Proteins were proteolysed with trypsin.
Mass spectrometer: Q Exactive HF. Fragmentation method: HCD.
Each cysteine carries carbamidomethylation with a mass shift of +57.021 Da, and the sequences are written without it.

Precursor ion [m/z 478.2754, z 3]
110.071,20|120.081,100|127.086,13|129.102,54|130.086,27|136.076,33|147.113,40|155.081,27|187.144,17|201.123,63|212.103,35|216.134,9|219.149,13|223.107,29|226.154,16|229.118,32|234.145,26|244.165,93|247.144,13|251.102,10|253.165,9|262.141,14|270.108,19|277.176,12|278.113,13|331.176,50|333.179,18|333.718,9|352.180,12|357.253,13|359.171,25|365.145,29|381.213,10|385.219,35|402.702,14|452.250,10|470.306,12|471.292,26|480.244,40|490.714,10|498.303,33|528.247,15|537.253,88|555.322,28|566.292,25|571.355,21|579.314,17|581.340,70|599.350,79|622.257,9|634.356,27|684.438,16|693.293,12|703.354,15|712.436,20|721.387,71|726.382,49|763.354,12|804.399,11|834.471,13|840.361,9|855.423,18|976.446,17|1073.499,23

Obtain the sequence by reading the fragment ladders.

Precursor m/z = 478.2754, charge = 3+, neutral mass = 1431.804 Da.

y ladder, starting at 19.018 for water plus a proton, read from the C-terminus:
y1 147.113: +128.095 = K
y2 244.165: +97.052 = P
y3 357.253: +113.088 = L/I
y4 471.292: +114.039 = N
y5 634.356: +163.064 = Y
y6 721.387: +87.031 = S
y7 834.471: +113.084 = L/I
Step from the last y ion to MH+: 598.34 = an unresolved gap

The b-ion series, read from the N-terminus, with a start of 1.007 (one proton):
b(n) 385.219: +384.212 = an unresolved gap
b(n) 498.303: +113.084 = L/I
b(n) 599.350: +101.047 = T
b(n) 712.436: +113.086 = L/I

So far the sequence reads <384.212>LTLSYNLPK, with masses in place of the unread parts. L = Leu or Ile.

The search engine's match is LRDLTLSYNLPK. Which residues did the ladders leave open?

384.212 = LRD (calculated 384.212)
Its calculated mass is 1431.809 Da, and the precursor gives 1431.804.

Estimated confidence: near certain
Fragment ions:
m/z 127.086: b2-NH3++
m/z 129.102: y1-H2O
m/z 130.086: y1-NH3
m/z 136.076: immonium Y
m/z 147.113: y1
m/z 226.154: y2-H2O
m/z 244.165: y2
m/z 253.165: b2-NH3
m/z 357.253: y3
m/z 365.145: int SYN
m/z 385.219: b3
m/z 470.306: a4
m/z 471.292: y4
m/z 498.303: b4
m/z 571.355: a5
m/z 581.340: b5-H2O
m/z 599.350: b5
m/z 634.356: y5
m/z 684.438: a6
m/z 712.436: b6
m/z 721.387: y6
m/z 834.471: y7
Likely co-fragmented peptide: VEFVFADK (2+, m/z 477.75): b2 229.118, y2 262.141, y3 333.179, y4 480.244, y5 579.314, y6 726.382, y7 855.423